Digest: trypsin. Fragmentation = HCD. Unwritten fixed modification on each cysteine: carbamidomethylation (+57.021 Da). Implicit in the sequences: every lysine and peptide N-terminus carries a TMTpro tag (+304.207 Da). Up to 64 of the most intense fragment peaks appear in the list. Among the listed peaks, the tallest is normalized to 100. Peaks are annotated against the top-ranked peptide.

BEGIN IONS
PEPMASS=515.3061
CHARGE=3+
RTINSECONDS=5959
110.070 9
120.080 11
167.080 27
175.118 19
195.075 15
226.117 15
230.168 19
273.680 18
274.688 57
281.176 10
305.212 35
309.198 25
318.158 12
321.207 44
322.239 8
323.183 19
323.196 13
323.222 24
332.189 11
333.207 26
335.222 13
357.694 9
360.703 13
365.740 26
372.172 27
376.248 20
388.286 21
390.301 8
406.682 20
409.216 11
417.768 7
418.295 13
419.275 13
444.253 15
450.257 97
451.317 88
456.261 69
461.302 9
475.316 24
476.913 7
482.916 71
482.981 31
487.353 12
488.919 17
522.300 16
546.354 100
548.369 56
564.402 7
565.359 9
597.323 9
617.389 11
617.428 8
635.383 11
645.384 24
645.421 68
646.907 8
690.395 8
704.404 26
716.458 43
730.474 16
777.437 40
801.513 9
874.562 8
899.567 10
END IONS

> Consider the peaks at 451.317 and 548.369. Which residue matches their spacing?
Peak-to-peak difference 97.052; matches proline (P), residue mass 97.053.

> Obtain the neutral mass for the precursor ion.
1542.896 Da. Working: subtract the proton mass 1.00728 from the m/z, then multiply by 3.

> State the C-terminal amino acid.
K, lysine.

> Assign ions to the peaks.
| m/z | ion |
|---|---|
| 451.317 | y(1) |
| 548.369 | y(2) |
| 274.688 | y(2)(2+) |
| 376.248 | b(1) |
| 475.316 | b(2) |
| 546.354 | b(3) |
| 645.421 | b(4) |
| 716.458 | b(5) |
| 617.389 | y(3)-H3PO4 |
| 309.198 | y(3)-H3PO4(2+) |
| 730.474 | y(4)-H3PO4 |
| 365.740 | y(4)-H3PO4(2+) |
| 801.513 | y(5)-H3PO4 |
| 617.428 | a(4) |
| 305.212 | whole tag |

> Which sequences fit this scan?
#1 AVAVALS[Phospho]PK (prob. 99%)

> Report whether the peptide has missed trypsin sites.
None were missed.

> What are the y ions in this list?
y1 and y2.

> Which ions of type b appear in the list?
b1, b2, b3, b4 and b5.

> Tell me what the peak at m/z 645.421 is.
At m/z 645.421: b(4), corresponding to the first 4 residues (AVAV), charge 1+.